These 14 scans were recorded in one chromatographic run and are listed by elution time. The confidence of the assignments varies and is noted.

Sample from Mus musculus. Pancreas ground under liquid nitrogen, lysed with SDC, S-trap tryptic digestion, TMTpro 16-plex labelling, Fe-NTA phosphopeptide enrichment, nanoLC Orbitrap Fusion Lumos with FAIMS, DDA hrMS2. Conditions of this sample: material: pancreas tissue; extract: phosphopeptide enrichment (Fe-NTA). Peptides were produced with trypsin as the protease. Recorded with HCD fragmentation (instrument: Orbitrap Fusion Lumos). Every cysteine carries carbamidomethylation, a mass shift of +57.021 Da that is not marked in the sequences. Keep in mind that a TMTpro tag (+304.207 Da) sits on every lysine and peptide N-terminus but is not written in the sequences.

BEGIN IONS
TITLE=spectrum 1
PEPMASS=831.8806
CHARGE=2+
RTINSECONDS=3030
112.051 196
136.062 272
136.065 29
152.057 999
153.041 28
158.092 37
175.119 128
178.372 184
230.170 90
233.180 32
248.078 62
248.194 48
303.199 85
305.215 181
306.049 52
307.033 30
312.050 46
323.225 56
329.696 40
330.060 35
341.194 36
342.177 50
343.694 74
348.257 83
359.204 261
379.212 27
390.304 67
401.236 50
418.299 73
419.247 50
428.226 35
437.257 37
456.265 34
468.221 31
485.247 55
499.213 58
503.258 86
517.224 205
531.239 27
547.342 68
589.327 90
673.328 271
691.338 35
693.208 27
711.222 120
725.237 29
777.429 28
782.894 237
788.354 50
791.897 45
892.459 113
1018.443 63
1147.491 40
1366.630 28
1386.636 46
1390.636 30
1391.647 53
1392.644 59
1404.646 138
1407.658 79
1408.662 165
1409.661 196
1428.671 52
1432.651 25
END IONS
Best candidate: LETEDTSGS(ph)PSR, probability 85%; alternatively LETEDTS(ph)GSPSR, probability 10%
Localization is not certain.
Backbone bonds with an ion: 6 of 11 | Taxon: Mus musculus | Neutral mass: 1661.747 Da
Interpreted peaks for the leading candidate: 158.092 = y1-NH3; 175.119 = y1; 305.215 = intact tag; 341.194 = y3-H2O; 342.177 = y3-NH3; 359.204 = y3; 390.304 = a1; 418.299 = b1; 428.226 = y4-H3PO4; 485.247 = y5-H3PO4; 547.342 = b2; 673.328 = y7-H3PO4; 777.429 = b4; 782.894 = parent-H3PO4++; 788.354 = y8-H3PO4; 892.459 = b5; 1018.443 = y10-H3PO4; 1147.491 = y11-H3PO4

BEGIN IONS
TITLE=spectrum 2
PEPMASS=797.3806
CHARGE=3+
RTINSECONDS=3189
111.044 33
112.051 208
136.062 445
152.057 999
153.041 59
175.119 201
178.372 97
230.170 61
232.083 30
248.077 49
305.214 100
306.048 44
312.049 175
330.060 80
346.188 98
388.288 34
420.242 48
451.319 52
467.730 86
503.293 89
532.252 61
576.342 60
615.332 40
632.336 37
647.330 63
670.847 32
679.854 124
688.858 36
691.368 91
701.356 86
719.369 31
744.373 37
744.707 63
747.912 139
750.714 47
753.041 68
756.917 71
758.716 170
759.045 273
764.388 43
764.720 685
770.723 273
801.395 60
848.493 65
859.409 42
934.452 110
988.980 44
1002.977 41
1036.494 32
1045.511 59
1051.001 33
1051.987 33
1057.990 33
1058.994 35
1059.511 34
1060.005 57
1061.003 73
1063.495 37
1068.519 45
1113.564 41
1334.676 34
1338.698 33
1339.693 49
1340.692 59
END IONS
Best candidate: RDDQDEVSS(ph)VRSEGGTIR, probability 40%; alternatively RDDQDEVS(ph)SVRSEGGTIR, probability 40%; alternatively RDDQDEVSSVRS(ph)EGGTIR, probability 15%
Localization is not certain.
Taxon: Mus musculus | Neutral mass: 2389.120 Da
Interpreted peaks for the leading candidate: 175.119 = y1; 305.214 = intact tag; 346.188 = b3++; 467.730 = b5++; 503.293 = y5; 532.252 = b6++; 576.342 = b2; 615.332 = y12-H3PO4++; 632.336 = y6; 679.854 = y13-H3PO4++; 691.368 = b3; 701.356 = y7-H2O; 719.369 = y7; 764.720 = parent-H3PO4+++; 801.395 = y15-H3PO4++; 934.452 = b5; 1002.977 = b16-H3PO4++; 1063.495 = b6

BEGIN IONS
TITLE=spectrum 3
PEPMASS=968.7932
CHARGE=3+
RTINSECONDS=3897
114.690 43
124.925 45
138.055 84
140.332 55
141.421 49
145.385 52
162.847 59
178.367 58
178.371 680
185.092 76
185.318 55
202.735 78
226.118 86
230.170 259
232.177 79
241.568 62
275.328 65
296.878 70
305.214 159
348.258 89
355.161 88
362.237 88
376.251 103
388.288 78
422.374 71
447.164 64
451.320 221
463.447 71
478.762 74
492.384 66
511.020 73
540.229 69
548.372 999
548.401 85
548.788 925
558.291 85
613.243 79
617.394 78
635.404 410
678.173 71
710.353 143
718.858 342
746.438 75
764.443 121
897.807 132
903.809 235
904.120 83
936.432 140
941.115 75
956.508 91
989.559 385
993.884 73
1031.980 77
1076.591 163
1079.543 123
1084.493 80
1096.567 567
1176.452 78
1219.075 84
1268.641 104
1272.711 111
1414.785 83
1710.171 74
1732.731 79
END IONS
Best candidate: ASSSYRGT(ph)PSSS(ph)PVSPQESPK, probability 70%; alternatively ASSSYRGT(ph)PSS(ph)SPVSPQESPK, probability 15%; alternatively ASSSYRGT(ph)PS(ph)SSPVSPQESPK, probability 15%
Localization is not certain.
Taxon: Mus musculus | Neutral mass: 2903.358 Da
Interpreted peaks for the leading candidate: 185.092 = PS internal; 226.118 = PQ internal; 305.214 = intact tag; 348.258 = a1; 355.161 = PQE internal; 376.251 = b1; 451.320 = y1; 478.762 = b6++; 548.372 = y2; 548.788 = b8-H3PO4++; 617.394 = y3-H2O; 635.404 = y3; 746.438 = y4-H2O; 764.443 = y4; 956.508 = b6; 989.559 = y6; 1076.591 = y7; 1096.567 = b8-H3PO4; 1272.711 = y9

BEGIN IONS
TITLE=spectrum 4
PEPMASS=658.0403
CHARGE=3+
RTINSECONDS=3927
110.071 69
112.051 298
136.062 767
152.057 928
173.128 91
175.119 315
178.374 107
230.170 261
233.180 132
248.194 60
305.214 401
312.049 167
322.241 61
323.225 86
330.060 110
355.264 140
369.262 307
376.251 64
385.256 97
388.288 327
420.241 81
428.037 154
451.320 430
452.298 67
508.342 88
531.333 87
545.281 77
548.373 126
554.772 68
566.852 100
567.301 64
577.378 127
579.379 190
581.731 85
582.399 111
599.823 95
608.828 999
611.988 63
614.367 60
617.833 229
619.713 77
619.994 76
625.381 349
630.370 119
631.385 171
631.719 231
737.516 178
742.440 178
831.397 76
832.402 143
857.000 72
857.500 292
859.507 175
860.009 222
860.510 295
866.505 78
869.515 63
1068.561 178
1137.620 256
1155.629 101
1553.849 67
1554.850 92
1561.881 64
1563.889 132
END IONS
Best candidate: KPS(ph)SAAYQK, probability 90%; alternatively KPSS(ph)AAYQK, probability 5%
Localization is not certain.
Backbone bonds with an ion: 4 of 8 | Taxon: Mus musculus | Neutral mass: 1971.099 Da
Interpreted peaks for the leading candidate: 305.214 = intact tag; 369.262 = b1++; 451.320 = y1; 452.298 = b3-H3PO4++; 531.333 = b5-H3PO4++; 566.852 = b6-H3PO4++; 579.379 = y2; 625.381 = parent-H3PO4+++; 737.516 = b1; 742.440 = y3; 1137.620 = y8-H3PO4

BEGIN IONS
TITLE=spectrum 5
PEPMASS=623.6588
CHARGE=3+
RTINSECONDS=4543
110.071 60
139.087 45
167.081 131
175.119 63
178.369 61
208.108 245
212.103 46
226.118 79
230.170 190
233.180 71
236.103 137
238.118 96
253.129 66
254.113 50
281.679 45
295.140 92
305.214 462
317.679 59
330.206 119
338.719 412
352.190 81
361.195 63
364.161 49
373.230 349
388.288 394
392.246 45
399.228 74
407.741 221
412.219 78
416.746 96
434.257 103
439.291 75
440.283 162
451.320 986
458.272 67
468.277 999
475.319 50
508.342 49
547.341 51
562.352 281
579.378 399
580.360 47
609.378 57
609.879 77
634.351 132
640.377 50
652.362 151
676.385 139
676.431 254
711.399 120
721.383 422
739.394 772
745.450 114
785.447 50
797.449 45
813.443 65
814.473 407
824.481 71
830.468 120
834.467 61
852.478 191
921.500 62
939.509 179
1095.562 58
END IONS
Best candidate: YPSSISSS(ph)PQK, probability 98%
Backbone bonds with an ion: 8 of 10 | Neutral mass: 1867.955 Da
Interpreted peaks: 226.118 = PQ internal; 281.679 = y2-NH3++; 305.214 = intact tag; 330.206 = y3-NH3++; 338.719 = y3++; 373.230 = y4-H3PO4++; 416.746 = y5-H3PO4++; 440.283 = a1; 451.320 = y1; 468.277 = b1; 562.352 = y2-NH3; 579.378 = y2; 634.351 = b3-H2O; 652.362 = b3; 676.431 = y3; 711.399 = a4; 721.383 = b4-H2O; 739.394 = b4; 745.450 = y4-H3PO4; 824.481 = a5; 834.467 = b5-H2O; 852.478 = b5; 921.500 = b6-H2O; 939.509 = b6; 1095.562 = b8-H3PO4

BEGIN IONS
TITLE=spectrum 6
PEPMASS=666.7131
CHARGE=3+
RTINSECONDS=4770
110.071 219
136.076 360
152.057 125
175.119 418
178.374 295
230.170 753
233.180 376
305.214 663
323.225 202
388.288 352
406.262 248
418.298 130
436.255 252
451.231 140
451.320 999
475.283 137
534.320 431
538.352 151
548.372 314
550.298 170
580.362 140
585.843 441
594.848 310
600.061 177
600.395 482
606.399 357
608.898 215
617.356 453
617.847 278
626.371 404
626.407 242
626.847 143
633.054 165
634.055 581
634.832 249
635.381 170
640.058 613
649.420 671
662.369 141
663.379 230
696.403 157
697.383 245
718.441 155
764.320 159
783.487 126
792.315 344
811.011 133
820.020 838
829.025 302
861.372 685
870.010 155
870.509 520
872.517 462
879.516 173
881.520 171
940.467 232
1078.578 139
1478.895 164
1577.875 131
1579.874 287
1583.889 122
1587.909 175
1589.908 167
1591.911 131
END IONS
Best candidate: MNLSKS(ph)PTK, probability 95%
Backbone bonds with an ion: 5 of 8 | Neutral mass: 1997.117 Da
Interpreted peaks: 305.214 = intact tag; 436.255 = b1; 451.320 = y1; 550.298 = b2; 626.371 = b6-H3PO4++; 634.055 = parent-H3PO4+++; 635.381 = a3; 649.420 = y3; 663.379 = b3; 718.441 = y4-H3PO4

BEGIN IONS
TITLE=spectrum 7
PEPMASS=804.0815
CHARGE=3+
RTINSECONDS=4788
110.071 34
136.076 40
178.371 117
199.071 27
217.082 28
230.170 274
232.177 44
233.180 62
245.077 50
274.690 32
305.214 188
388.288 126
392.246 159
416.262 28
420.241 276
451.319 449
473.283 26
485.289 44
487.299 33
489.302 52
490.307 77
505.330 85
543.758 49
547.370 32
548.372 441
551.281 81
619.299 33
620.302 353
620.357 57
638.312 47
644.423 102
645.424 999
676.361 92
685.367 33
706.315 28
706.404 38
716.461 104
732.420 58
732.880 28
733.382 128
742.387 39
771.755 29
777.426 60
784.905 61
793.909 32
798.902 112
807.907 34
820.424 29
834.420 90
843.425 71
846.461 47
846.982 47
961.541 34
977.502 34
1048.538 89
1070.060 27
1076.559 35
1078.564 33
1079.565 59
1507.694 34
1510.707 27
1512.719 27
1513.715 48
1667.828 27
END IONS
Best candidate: DMS(ph)PSKDNMAPPK, probability 90%; alternatively DMSPS(ph)KDNMAPPK, probability 5%
Localization is not certain.
Backbone bonds with an ion: 8 of 12 | Taxon: Mus musculus | Neutral mass: 2409.223 Da
Interpreted peaks for the leading candidate: 274.690 = y2++; 305.214 = intact tag; 392.246 = a1; 420.241 = b1; 451.319 = y1; 548.372 = y2; 551.281 = b2; 620.302 = b3-H3PO4; 645.424 = y3; 676.361 = b7-H3PO4++; 716.461 = y4; 732.420 = PSKD internal; 733.382 = b8-H3PO4++; 798.902 = b9-H3PO4++; 834.420 = b10-H3PO4++; 846.461 = PSKDN internal; 846.982 = y10++; 961.541 = y6; 977.502 = PSKDNM internal; 1667.828 = b10-H3PO4

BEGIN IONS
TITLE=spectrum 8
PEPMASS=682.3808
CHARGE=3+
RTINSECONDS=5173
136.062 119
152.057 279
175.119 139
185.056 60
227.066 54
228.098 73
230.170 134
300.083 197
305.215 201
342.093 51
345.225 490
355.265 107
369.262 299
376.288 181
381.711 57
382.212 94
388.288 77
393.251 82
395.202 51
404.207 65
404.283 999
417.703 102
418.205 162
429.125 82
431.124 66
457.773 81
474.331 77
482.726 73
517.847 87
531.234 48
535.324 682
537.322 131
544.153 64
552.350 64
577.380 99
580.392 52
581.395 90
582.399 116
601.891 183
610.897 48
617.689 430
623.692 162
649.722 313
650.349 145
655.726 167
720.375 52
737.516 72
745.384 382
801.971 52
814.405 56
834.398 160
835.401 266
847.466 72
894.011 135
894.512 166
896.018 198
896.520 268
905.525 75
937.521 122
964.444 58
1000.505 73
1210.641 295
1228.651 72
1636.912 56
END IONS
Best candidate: KPLSVS(ph)PSTDGLR, probability 99%
Backbone bonds with an ion: 6 of 12 | Neutral mass: 2044.121 Da
Interpreted peaks: 175.119 = y1; 305.215 = intact tag; 345.225 = y3; 369.262 = b1++; 474.331 = b3++; 517.847 = b4++; 601.891 = b6-H3PO4++; 649.722 = parent-H3PO4+++; 737.516 = b1; 745.384 = y7; 801.971 = b10-H3PO4++; 814.405 = y8-H3PO4; 1000.505 = y10-H3PO4; 1210.641 = y12-H3PO4

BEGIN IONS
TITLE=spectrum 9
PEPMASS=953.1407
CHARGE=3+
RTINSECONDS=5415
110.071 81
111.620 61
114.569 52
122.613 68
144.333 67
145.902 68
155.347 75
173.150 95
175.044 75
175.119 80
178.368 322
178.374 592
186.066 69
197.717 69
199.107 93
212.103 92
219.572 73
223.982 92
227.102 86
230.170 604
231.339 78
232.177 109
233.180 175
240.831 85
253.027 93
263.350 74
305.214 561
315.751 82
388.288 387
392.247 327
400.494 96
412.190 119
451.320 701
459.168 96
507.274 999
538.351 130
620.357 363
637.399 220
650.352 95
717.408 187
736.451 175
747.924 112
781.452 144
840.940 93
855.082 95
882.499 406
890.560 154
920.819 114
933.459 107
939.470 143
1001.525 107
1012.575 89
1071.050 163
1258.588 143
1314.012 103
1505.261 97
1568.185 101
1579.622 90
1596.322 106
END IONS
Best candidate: SDLPGS(ph)EKDNEDGSTWK, probability 90%
Backbone bonds with an ion: 7 of 16 | Taxon: Mus musculus | Neutral mass: 2856.400 Da
Interpreted peaks: 305.214 = intact tag; 392.247 = b1; 451.320 = y1; 507.274 = b2; 620.357 = b3; 637.399 = y2; 717.408 = b4; 882.499 = y5; 939.470 = b12-H3PO4++

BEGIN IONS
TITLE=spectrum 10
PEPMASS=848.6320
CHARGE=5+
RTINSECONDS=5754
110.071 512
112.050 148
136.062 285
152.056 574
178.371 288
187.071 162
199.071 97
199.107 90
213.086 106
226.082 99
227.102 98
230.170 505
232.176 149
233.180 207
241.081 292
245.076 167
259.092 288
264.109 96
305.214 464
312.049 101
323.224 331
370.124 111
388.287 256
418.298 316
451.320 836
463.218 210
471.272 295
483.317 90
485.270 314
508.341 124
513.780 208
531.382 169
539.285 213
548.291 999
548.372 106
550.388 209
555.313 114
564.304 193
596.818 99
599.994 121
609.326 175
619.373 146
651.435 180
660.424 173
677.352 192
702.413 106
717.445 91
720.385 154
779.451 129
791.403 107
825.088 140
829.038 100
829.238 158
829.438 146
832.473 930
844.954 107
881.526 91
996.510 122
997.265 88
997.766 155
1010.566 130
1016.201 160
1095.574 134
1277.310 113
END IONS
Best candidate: ILEGDHGS(ph)PAGEIDDEDKDKDETETVK, probability 99%
Backbone bonds with an ion: 15 of 26 | Taxon: Mus musculus | Neutral mass: 4238.124 Da
Interpreted peaks: 110.071 = imm(H); 187.071 = EG internal; 245.076 = DE internal; 305.214 = intact tag; 418.298 = b1; 451.320 = y1; 485.270 = b6++; 513.780 = b7++; 531.382 = b2; 548.291 = b8-H3PO4++; 550.388 = y2; 596.818 = b9-H3PO4++; 651.435 = y3; 660.424 = b3; 702.413 = y10+++; 717.445 = b4; 779.451 = y8++; 829.038 = parent-H3PO4^5; 829.238 = parent-H3PO4^5 M+1; 829.438 = parent-H3PO4^5 M+2; 832.473 = b5; 881.526 = y5; 1010.566 = y6; 1016.201 = y19+++; 1095.574 = b8-H3PO4

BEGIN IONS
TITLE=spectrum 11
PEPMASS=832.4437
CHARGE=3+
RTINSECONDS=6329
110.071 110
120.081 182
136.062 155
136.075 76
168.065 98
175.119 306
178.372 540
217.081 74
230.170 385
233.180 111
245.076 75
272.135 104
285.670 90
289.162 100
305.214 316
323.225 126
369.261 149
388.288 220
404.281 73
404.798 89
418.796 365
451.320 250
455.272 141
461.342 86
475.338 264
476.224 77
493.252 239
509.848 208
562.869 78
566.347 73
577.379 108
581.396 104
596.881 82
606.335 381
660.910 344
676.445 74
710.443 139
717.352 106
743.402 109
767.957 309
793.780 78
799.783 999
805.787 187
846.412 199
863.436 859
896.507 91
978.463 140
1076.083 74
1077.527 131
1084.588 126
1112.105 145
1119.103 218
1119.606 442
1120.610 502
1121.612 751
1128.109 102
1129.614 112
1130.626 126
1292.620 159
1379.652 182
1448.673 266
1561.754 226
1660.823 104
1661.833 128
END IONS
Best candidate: KVIS(ph)SSQVDQEIGFNR, probability 98%
Backbone bonds with an ion: 12 of 15 | Taxon: Mus musculus | Neutral mass: 2494.309 Da
Interpreted peaks: 120.081 = imm(F); 175.119 = y1; 272.135 = y2-NH3; 289.162 = y2; 305.214 = intact tag; 369.261 = b1++; 418.796 = b2++; 475.338 = b3++; 476.224 = y4-NH3; 493.252 = y4; 509.848 = b4-H3PO4++; 596.881 = b6-H3PO4++; 606.335 = y5; 660.910 = b7-H3PO4++; 710.443 = b8-H3PO4++; 767.957 = b9-H3PO4++; 799.783 = parent-H3PO4+++; 846.412 = y7-NH3; 863.436 = y7; 896.507 = b11-H3PO4++; 978.463 = y8; 1077.527 = y9; 1292.620 = y11; 1379.652 = y12; 1448.673 = y13-H3PO4; 1561.754 = y14-H3PO4; 1660.823 = y15-H3PO4; 1661.833 = y15-H3PO4 M+1

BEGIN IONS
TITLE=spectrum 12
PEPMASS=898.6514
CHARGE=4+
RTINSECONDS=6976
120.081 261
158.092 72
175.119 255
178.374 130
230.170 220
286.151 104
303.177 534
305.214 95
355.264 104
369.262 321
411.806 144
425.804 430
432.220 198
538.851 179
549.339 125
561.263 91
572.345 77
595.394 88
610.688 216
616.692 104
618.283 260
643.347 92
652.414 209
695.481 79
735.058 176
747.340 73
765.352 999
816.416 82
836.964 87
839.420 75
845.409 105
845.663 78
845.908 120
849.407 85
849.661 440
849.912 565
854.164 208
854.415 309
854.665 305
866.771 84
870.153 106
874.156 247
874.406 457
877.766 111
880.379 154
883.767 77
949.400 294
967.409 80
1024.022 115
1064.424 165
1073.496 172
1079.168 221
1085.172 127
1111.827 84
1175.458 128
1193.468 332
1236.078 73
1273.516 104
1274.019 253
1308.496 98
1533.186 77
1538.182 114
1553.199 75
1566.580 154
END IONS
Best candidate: KLPELNWRS(ph)DEEDEDS(ph)DFGEEQR, probability 99%
Backbone bonds with an ion: 14 of 22 | Taxon: Mus musculus | Neutral mass: 3590.576 Da
Interpreted peaks: 120.081 = imm(F); 158.092 = y1-NH3; 175.119 = y1; 286.151 = y2-NH3; 303.177 = y2; 305.214 = intact tag; 369.262 = b1++; 425.804 = b2++; 432.220 = y3; 538.851 = b4++; 549.339 = b8+++; 561.263 = y4; 595.394 = b5++; 618.283 = y5; 643.347 = b10+++; 652.414 = b6++; 747.340 = y6-H2O; 765.352 = y6; 874.156 = parent-H3PO4++++; 874.406 = parent-H3PO4++++ M+1; 880.379 = y7; 949.400 = y8-H3PO4; 1064.424 = y9-H3PO4; 1193.468 = y10-H3PO4; 1308.496 = y11-H3PO4; 1566.580 = y13-H3PO4

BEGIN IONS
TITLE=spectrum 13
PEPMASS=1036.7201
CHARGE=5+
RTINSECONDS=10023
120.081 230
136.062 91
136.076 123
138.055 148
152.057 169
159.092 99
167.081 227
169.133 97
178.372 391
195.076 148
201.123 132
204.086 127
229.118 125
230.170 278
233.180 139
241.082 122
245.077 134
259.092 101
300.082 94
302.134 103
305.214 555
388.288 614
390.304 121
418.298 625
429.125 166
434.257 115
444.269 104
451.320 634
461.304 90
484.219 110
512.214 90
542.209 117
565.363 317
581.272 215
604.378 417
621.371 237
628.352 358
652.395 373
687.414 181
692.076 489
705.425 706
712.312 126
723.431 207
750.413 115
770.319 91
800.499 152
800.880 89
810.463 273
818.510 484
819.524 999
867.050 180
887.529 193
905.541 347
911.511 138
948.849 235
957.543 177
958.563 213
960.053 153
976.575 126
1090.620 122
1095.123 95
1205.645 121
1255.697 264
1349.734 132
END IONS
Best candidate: LWTLSANDM(ox)EDDS(ph)VDLIDSDELLDPEDLKRPDPASLK, probability 50%; alternatively LWTLSANDM(ox)EDDSVDLIDS(ph)DELLDPEDLKRPDPASLK, probability 40%
Localization is not certain.
Taxon: Mus musculus | Neutral mass: 5178.564 Da
Interpreted peaks for the leading candidate: 159.092 = imm(W); 201.123 = LS internal; 229.118 = DL internal; 245.077 = ED internal; 305.214 = intact tag; 390.304 = a1; 418.298 = b1; 451.320 = y1; 604.378 = b2; 687.414 = b3-H2O; 692.076 = y13+++; 705.425 = b3; 800.499 = b4-H2O; 818.510 = b4; 819.524 = y5; 867.050 = y10++; 887.529 = b5-H2O; 905.541 = b5; 958.563 = b6-H2O; 976.575 = b6; 1090.620 = b7; 1095.123 = y14++; 1205.645 = b8

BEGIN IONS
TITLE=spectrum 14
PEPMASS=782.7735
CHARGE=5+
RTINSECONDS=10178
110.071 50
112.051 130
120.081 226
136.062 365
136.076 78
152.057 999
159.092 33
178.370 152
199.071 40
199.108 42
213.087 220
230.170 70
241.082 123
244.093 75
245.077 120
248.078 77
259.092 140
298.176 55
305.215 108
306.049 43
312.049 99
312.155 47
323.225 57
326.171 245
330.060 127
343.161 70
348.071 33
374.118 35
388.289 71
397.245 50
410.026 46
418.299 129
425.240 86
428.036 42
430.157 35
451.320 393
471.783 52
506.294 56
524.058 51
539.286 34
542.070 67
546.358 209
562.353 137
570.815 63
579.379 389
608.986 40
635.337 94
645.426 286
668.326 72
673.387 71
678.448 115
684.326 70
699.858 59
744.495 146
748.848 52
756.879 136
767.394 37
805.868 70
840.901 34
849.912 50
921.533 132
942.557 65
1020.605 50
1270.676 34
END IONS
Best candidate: LQVVS(ph)ES(ph)EEEGGADEEEALVPDIVNEVQK, probability 90%
Backbone bonds with an ion: 10 of 28 | Taxon: Mus musculus | Neutral mass: 3908.831 Da
Interpreted peaks: 244.093 = EGG internal; 305.215 = intact tag; 312.155 = VPD internal; 326.171 = PDI internal; 343.161 = VNE internal; 374.118 = DEE internal; 418.299 = b1; 425.240 = LVPD internal; 451.320 = y1; 539.286 = PDIVN internal; 546.358 = b2; 562.353 = y2-NH3; 579.379 = y2; 645.426 = b3; 668.326 = PDIVNE internal; 673.387 = y9++; 678.448 = y3; 744.495 = b4; 921.533 = y5; 942.557 = b6-H3PO4; 1020.605 = y6